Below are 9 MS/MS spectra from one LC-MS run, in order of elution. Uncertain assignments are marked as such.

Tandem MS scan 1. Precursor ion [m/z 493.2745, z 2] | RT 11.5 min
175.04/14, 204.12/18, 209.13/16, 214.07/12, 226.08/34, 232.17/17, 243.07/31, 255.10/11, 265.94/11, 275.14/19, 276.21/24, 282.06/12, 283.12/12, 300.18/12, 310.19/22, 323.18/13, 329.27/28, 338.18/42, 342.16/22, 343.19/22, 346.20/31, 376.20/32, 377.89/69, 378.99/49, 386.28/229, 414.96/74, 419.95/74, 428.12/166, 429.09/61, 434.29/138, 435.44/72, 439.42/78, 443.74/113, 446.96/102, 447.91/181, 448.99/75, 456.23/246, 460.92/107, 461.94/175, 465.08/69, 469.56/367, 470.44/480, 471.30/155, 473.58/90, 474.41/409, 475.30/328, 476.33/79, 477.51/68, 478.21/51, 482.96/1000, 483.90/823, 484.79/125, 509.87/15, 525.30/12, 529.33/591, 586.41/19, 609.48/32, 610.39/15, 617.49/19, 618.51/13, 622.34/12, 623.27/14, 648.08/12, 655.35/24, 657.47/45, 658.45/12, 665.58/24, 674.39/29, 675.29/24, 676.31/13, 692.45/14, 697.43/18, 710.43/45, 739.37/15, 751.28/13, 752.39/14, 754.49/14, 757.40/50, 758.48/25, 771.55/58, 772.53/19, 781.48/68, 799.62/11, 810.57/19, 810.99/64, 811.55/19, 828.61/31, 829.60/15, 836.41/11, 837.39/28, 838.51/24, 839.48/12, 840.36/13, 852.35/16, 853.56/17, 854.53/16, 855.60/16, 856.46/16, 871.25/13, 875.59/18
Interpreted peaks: [(276.21, "y2"), (529.33, "y5"), (657.47, "y6"), (771.55, "y7"), (386.28, "y7++"), (443.74, "y8++"), (710.43, "b7"), (658.45, "y6 isotope"), (772.53, "y7 isotope")]
Plausible peptides:
* VDNKPGVTR (98%)
Mods: none
Intensity explained: 14%
Bond coverage: 5 of 8
Stretches of unproven order: P5-V7, T8-R9

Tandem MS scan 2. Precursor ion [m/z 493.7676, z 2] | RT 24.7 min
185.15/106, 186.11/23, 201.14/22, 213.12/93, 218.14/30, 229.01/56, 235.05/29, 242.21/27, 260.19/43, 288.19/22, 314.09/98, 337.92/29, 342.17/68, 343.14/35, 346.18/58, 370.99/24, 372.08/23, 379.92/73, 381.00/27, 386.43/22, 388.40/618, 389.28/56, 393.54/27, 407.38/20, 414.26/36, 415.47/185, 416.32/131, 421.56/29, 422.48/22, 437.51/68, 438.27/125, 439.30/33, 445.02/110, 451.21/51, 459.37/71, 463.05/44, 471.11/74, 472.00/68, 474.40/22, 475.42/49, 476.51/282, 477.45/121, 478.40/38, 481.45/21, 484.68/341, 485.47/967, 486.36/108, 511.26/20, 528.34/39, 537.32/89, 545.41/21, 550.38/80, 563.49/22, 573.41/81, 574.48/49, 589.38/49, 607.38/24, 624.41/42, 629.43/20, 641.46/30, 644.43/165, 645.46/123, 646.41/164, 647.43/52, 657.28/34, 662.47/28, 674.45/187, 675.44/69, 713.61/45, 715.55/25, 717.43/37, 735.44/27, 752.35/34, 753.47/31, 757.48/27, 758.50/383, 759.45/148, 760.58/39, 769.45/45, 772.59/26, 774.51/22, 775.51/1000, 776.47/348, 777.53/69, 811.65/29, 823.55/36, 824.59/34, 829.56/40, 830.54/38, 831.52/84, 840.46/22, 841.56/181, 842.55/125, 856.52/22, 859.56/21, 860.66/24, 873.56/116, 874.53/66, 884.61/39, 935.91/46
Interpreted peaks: [(218.14, "y2"), (346.18, "y3"), (459.37, "y4"), (573.41, "y5"), (644.43, "y6"), (758.50, "y7"), (873.56, "y8"), (414.26, "b4"), (528.34, "b5"), (641.46, "b6"), (769.45, "b7"), (840.46, "b8"), (511.26, "b5-NH3"), (624.41, "b6-NH3"), (823.55, "b8-NH3"), (484.68, "prec-H2O++"), (759.45, "y7 isotope"), (874.53, "y8 isotope")]
Plausible peptides:
* IDNANLQAK (99%)
Mods: none
Intensity explained: 19%
Bond coverage: 8 of 8
Stretches of unproven order: none

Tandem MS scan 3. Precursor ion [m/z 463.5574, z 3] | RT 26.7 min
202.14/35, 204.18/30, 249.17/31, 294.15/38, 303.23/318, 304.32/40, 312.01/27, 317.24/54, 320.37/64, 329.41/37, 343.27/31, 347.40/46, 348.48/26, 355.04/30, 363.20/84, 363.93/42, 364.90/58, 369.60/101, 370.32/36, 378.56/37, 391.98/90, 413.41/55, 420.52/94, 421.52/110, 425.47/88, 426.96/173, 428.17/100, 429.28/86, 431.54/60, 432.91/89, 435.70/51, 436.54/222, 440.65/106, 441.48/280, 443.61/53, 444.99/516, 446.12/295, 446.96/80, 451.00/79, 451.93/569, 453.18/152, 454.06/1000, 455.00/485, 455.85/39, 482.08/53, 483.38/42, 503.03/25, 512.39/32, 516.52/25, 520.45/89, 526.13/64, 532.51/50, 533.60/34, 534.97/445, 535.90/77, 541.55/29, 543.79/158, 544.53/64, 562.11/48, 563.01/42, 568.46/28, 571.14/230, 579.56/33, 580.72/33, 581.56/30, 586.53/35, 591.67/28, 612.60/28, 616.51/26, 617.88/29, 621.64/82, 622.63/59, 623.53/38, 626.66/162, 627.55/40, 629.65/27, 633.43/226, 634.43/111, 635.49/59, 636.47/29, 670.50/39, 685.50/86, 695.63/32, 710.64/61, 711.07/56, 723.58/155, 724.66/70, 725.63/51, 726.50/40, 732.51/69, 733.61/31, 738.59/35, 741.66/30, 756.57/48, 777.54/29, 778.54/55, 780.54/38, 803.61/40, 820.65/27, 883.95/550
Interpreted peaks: [(303.23, "y2"), (633.43, "y5"), (732.51, "y6"), (520.45, "y9++"), (571.14, "y10++"), (621.64, "y11++"), (249.17, "b2"), (543.79, "b10++"), (534.97, "b10-H2O++"), (634.43, "y5 isotope"), (733.61, "y6 isotope")]
Plausible peptides:
* M[+15.9949]TTVHAVTNDQR (98%)
Mods: oxidation on M1
Intensity explained: 18%
Bond coverage: 6 of 11
Stretches of unproven order: V4-A6, T8-D10, Q11-R12

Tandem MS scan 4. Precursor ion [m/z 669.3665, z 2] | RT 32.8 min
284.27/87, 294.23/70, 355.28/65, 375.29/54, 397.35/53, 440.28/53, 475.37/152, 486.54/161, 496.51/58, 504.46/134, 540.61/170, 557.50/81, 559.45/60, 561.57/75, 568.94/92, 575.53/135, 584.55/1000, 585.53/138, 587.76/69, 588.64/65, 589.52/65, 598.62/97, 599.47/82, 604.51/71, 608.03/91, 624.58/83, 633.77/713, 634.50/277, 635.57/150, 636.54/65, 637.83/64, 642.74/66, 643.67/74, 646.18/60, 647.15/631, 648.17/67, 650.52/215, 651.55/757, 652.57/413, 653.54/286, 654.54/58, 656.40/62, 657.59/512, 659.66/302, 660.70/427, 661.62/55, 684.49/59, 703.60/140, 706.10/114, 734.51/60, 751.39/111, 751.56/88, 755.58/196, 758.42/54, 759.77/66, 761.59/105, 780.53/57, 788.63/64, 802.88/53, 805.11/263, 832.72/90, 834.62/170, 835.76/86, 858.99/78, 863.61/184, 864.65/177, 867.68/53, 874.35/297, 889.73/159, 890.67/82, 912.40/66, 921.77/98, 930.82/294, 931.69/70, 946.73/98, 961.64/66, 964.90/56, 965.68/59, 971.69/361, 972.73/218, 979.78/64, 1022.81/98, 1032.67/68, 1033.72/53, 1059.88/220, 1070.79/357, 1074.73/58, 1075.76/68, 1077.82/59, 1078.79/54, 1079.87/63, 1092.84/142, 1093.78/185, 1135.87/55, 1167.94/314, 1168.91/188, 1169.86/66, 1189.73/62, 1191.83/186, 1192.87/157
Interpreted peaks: [(475.37, "y4"), (604.51, "y5"), (703.60, "y6"), (834.62, "y7"), (971.69, "y8"), (1070.79, "y9"), (1167.94, "y10"), (584.55, "y10++"), (504.46, "b4"), (734.51, "b6"), (863.61, "b7"), (1077.82, "b9"), (1191.83, "b10"), (946.73, "b8-H2O"), (486.54, "b4-H2O or y8++"), (660.70, "prec-H2O++"), (835.76, "y7 isotope"), (972.73, "y8 isotope"), (1168.91, "y10 isotope"), (1192.87, "b10 isotope")]
Plausible peptides:
* [+57.0215]-IPVHMVETINK (75%)
* something unlisted (25%)

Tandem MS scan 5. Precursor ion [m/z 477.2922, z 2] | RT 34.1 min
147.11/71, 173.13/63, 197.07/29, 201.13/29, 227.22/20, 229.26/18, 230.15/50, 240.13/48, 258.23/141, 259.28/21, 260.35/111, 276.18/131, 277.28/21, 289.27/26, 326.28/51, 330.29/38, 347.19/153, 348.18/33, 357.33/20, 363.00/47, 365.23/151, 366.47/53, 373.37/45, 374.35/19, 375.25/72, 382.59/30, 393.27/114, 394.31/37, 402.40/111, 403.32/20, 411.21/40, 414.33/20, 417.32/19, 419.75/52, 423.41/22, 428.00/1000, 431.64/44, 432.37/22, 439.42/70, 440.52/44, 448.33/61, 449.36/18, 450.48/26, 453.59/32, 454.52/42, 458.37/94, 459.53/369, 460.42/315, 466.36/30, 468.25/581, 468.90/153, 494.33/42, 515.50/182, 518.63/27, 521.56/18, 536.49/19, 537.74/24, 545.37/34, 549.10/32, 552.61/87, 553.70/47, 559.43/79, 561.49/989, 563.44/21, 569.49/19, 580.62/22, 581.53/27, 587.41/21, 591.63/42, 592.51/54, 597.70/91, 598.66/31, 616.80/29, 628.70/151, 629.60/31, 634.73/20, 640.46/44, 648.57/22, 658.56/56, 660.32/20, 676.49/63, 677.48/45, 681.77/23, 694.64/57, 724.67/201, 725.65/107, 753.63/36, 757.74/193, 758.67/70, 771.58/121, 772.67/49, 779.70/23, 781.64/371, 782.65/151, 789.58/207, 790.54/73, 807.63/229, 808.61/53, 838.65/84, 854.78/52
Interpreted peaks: [(289.27, "y2"), (402.40, "y3"), (515.50, "y4"), (258.23, "y4++"), (628.70, "y5"), (757.74, "y6"), (854.78, "y7"), (428.00, "y7++"), (326.28, "b3"), (439.42, "b4"), (552.61, "b5"), (779.70, "b7"), (468.25, "prec-H2O++"), (403.32, "y3 isotope"), (629.60, "y5 isotope"), (758.67, "y6 isotope")]
Plausible peptides:
* VPELIINR (98%)
Mods: none
Intensity explained: 30%
Bond coverage: 7 of 7
Stretches of unproven order: none

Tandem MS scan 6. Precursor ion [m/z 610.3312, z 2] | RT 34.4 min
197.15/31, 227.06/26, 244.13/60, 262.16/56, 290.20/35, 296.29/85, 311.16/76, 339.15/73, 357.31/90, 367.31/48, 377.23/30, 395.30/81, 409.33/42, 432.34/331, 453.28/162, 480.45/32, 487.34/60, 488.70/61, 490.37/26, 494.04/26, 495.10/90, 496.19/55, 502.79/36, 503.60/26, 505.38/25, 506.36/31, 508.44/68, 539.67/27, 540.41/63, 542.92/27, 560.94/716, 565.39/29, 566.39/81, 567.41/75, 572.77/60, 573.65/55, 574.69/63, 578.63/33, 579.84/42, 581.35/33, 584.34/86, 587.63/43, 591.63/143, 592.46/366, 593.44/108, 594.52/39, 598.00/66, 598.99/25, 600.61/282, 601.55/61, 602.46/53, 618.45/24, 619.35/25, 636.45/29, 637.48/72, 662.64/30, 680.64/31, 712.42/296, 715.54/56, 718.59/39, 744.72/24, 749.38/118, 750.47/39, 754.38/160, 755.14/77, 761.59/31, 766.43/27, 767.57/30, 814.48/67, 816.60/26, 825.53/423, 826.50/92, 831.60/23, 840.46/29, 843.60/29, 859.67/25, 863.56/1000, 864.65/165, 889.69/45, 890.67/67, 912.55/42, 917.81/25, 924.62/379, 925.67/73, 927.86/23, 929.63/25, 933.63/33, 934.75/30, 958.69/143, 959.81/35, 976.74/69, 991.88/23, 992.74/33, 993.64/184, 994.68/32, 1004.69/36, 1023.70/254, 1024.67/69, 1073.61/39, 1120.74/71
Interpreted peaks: [(262.16, "y2"), (540.41, "y4"), (712.42, "y6"), (825.53, "y7"), (924.62, "y8"), (1023.70, "y9"), (1120.74, "y10"), (560.94, "y10++"), (197.15, "b2"), (296.29, "b3"), (395.30, "b4"), (508.44, "b5"), (680.64, "b7"), (843.60, "b8"), (958.69, "b9"), (1073.61, "b10"), (490.37, "b5-H2O"), (591.63, "b6-H2O"), (826.50, "y7 isotope"), (925.67, "y8 isotope"), (959.81, "b9 isotope"), (1024.67, "y9 isotope")]
Plausible peptides:
* VPVVITAYDDK (99%)
Mods: none
Intensity explained: 35%
Bond coverage: 9 of 10
Stretches of unproven order: T6-A7

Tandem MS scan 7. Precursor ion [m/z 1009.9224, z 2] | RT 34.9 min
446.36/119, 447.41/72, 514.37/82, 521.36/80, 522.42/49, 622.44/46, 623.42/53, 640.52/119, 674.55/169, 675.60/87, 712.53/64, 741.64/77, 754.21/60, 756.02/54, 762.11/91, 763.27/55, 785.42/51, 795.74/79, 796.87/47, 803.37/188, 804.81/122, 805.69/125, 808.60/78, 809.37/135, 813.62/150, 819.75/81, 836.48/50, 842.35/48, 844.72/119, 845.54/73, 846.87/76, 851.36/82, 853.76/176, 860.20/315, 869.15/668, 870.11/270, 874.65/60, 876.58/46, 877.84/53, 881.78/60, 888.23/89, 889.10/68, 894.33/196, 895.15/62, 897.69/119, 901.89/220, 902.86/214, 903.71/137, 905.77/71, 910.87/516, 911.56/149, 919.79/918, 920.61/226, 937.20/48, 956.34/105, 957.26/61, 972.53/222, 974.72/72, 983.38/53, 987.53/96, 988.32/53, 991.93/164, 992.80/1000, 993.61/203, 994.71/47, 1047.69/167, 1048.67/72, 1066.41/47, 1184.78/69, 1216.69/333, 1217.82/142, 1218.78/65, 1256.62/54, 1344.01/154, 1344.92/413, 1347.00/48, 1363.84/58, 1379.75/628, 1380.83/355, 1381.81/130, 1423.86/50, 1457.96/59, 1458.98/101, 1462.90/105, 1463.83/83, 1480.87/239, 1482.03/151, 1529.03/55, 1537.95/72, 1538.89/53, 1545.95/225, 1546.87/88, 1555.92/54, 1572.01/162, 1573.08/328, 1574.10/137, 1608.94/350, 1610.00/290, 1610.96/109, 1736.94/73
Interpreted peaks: [(640.52, "y6"), (803.37, "y7"), (1047.69, "y9"), (1184.78, "y10"), (1344.92, "y11"), (1458.98, "y12"), (1545.95, "y13"), (853.76, "y14++"), (972.53, "b8"), (1216.69, "b10"), (1379.75, "b11"), (1480.87, "b12"), (1537.95, "b13"), (1608.94, "b14"), (1736.94, "b15"), (869.15, "b15++"), (919.79, "b16++"), (521.36, "y5-H2O"), (622.44, "y6-H2O"), (623.42, "y6-NH3"), (1462.90, "b12-H2O"), (446.36, "a4"), (1048.67, "y9 isotope"), (1217.82, "b10 isotope"), (1380.83, "b11 isotope"), (1463.83, "b12-H2O isotope"), (1482.03, "b12 isotope"), (1538.89, "b13 isotope"), (1546.87, "y13 isotope"), (1610.00, "b14 isotope")]
Plausible peptides:
* VDVC[+57.0215]SNC[+57.0215]HPFYTGAQTY (99%)
Mods: carbamidomethylation on C4 and carbamidomethylation on C7
Intensity explained: 44%
Bond coverage: 13 of 16
Stretches of unproven order: V1-V3, P9-F10

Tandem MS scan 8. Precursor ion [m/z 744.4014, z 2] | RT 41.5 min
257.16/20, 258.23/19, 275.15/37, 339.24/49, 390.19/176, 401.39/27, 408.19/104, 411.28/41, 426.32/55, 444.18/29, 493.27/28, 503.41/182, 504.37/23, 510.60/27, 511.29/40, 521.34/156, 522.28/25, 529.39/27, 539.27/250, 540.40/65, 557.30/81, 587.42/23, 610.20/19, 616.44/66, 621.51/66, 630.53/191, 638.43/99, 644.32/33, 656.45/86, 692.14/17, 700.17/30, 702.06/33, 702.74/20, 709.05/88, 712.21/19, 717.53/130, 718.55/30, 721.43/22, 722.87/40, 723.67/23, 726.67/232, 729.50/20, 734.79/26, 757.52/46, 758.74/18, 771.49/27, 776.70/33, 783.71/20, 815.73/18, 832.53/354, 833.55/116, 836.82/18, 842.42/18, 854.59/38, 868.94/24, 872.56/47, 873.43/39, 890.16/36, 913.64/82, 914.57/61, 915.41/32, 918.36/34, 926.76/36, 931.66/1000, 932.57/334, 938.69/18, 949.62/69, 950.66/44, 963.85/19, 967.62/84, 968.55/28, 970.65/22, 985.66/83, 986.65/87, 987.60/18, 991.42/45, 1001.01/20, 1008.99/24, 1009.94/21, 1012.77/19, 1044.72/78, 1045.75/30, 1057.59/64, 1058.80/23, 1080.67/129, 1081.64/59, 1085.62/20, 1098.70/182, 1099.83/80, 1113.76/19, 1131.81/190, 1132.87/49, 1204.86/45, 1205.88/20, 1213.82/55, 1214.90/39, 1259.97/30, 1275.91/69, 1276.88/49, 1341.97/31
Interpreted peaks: [(390.19, "y3"), (503.41, "y4"), (616.44, "y5"), (717.53, "y6"), (832.53, "y7"), (931.66, "y8"), (1044.72, "y9"), (1131.81, "y10"), (630.53, "y11++"), (557.30, "b5"), (656.45, "b6"), (771.49, "b7"), (872.56, "b8"), (985.66, "b9"), (1098.70, "b10"), (1213.82, "b11"), (913.64, "y8-H2O"), (1113.76, "y10-H2O"), (339.24, "b3-H2O"), (426.32, "b4-H2O"), (539.27, "b5-H2O"), (638.43, "b6-H2O"), (854.59, "b8-H2O"), (967.62, "b9-H2O"), (1080.67, "b10-H2O"), (529.39, "a5"), (504.37, "y4 isotope"), (718.55, "y6 isotope"), (833.55, "y7 isotope"), (932.57, "y8 isotope"), (1045.75, "y9 isotope"), (1099.83, "b10 isotope"), (1132.87, "y10 isotope"), (1214.90, "b11 isotope")]
Plausible peptides:
* EVQSIVDTLLDQK (99%)
Mods: none
Intensity explained: 63%
Bond coverage: 10 of 12
Stretches of unproven order: E1-V2, Q12-K13

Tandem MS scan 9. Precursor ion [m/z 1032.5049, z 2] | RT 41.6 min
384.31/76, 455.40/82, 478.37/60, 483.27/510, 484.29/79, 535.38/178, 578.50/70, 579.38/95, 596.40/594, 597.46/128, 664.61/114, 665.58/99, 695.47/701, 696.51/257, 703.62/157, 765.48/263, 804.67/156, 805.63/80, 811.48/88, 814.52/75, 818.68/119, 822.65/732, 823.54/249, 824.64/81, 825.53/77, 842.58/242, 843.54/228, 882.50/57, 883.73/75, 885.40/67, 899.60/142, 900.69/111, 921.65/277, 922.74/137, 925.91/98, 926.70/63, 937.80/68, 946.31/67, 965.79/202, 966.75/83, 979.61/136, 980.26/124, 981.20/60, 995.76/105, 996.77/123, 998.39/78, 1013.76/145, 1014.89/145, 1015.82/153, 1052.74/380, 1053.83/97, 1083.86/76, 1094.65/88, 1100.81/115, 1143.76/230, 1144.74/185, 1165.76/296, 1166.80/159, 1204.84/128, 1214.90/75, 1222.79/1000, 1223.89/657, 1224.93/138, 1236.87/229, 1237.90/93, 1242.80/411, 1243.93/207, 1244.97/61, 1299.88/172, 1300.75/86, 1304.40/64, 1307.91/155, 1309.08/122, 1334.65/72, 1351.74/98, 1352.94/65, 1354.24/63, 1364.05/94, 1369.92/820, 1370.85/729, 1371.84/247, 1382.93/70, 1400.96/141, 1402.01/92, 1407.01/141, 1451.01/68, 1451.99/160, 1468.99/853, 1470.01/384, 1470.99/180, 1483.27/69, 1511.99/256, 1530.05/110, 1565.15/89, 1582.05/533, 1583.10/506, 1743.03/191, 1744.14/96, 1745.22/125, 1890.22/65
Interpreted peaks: [(478.37, "y4"), (535.38, "y5"), (664.61, "y6"), (765.48, "y7"), (822.65, "y8"), (921.65, "y9"), (1165.76, "y11"), (1222.79, "y12"), (1369.92, "y13"), (1468.99, "y14"), (1582.05, "y15"), (384.31, "b3"), (483.27, "b4"), (596.40, "b5"), (695.47, "b6"), (842.58, "b7"), (899.60, "b8"), (1143.76, "b10"), (1242.80, "b11"), (1299.88, "b12"), (1400.96, "b13"), (1530.05, "b14"), (1743.03, "b17"), (1890.22, "b18"), (804.67, "y8-H2O"), (1204.84, "y12-H2O"), (1351.74, "y13-H2O"), (1451.01, "y14-H2O"), (937.80, "y18-H2O++"), (578.50, "b5-H2O"), (579.38, "b5-NH3"), (882.50, "b8-NH3"), (1382.93, "b13-H2O"), (1511.99, "b14-H2O"), (455.40, "a4"), (814.52, "a7"), (1214.90, "a11"), (484.29, "b4 isotope"), (597.46, "b5 isotope"), (696.51, "b6 isotope"), (823.54, "y8 isotope"), (922.74, "y9 isotope"), (1144.74, "b10 isotope"), (1166.80, "y11 isotope"), (1223.89, "y12 isotope"), (1243.93, "b11 isotope"), (1300.75, "b12 isotope"), (1370.85, "y13 isotope"), (1402.01, "b13 isotope"), (1470.01, "y14 isotope"), (1583.10, "y15 isotope"), (1744.14, "b17 isotope")]
Plausible peptides:
* [+57.0215]-DPNVIVFGEDVGTEGGVFR (70%)
* something unlisted (30%)

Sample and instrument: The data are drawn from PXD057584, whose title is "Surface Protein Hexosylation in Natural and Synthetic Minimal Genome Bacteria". The study covers Mycoplasmoides genitalium G37 and Mycoplasma mycoides subsp. capri str. GM12. Experimental condition: strain: JCVI-Syn3A; material: membrane-enriched cell fraction; genotype: synthetic minimal genome; medium: SP4 medium with 3 mg/mL maltose; time: stationary phase; extract: trypsin/Lys-C digest, C18 cleanup. Cleaved with trypsin. The instrument used was LTQ Orbitrap Velos Pro. Fragment masses are of low resolution, good to about 0.5 m/z.